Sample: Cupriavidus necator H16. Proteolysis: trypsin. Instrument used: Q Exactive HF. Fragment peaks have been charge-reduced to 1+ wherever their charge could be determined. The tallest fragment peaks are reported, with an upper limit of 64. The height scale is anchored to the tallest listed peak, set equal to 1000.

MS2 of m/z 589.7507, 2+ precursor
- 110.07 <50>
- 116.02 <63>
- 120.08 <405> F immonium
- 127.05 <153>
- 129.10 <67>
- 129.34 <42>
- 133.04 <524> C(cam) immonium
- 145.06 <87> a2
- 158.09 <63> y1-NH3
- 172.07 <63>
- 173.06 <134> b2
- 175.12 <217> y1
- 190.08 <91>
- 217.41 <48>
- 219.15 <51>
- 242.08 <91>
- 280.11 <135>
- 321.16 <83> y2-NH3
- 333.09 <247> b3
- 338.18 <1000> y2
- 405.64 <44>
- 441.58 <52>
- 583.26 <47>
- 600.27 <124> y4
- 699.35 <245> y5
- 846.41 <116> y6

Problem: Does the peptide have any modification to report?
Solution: Yes, report carbamidomethylation on C3.

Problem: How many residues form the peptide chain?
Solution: 9 residues in total.

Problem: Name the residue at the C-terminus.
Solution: R, arginine.

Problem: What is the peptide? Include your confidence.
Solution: GDC[Carbamidomethyl]FVFDYR, high

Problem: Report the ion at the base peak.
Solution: Assignment for m/z 338.18: y2, i.e. the last 2 residues (YR), charge 1+.

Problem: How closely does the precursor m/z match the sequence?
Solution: Theory gives m/z 589.7504; the error is then +0.5 ppm.

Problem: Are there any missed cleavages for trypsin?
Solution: Count: 0.

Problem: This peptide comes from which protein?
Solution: tRNA uridine(34) hydroxylase (trhO, Q0KD76), residues 224 to 232.